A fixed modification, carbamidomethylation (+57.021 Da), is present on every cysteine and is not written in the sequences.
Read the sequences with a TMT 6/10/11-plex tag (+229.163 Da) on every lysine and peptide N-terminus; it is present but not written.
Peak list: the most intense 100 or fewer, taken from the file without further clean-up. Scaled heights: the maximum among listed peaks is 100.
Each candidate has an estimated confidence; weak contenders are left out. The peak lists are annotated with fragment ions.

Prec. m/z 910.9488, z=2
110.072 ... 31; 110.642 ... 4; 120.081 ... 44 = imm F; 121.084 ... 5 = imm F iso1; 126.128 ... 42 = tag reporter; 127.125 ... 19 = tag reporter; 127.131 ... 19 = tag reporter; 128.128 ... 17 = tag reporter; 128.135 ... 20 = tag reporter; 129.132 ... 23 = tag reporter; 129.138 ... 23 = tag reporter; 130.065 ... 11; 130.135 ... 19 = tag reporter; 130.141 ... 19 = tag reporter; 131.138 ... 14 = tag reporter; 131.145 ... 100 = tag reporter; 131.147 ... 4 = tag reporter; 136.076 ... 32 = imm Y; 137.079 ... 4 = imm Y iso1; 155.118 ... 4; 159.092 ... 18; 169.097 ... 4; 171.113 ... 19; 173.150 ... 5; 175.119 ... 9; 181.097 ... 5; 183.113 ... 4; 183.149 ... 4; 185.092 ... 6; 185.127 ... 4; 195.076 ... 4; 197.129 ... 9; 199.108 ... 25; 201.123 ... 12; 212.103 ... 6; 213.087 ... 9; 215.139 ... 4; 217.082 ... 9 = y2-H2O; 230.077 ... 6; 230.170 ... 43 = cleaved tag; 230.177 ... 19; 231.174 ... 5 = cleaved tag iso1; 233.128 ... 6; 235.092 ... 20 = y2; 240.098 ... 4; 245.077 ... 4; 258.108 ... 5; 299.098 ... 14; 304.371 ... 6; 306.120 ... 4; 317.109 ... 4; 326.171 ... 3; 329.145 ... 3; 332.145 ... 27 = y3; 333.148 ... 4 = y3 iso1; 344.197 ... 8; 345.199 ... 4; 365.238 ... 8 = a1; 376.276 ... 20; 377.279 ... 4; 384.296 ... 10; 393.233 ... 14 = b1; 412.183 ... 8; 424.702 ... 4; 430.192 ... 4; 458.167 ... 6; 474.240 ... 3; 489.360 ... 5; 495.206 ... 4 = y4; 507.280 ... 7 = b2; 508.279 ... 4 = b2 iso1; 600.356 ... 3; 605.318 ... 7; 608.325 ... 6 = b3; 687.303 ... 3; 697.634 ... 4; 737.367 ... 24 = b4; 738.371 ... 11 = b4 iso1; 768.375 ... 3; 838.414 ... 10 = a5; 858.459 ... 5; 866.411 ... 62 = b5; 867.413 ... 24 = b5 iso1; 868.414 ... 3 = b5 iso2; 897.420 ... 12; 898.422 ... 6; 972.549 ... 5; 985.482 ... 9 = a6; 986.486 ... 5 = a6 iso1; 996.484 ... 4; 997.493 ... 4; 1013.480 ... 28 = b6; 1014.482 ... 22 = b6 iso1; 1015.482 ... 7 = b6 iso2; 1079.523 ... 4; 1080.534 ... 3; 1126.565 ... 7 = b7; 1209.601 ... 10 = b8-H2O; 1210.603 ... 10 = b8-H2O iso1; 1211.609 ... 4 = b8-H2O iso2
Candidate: YNTEEFITVYPTD
Certainty: 0.99
Modifications: only the fixed ones | Calculated mass: 1819.8719 Da | Error: +6.1 ppm | Matched intensity: 66% | Bond coverage: 10 of 12 | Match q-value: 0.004 | Source protein: Ubiquitin thioesterase otulin (OTULIN, Q96BN8) | Species: Homo sapiens | Peptide ends: one end was not made by the enzyme | Order not shown by the fragments: T8-V9, T12-D13

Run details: Source species: Homo sapiens. The sample: run type: fraction series; material: cells; fraction: 2. The sample was digested using trypsin. Recorded with HCD fragmentation (instrument: Q Exactive HF).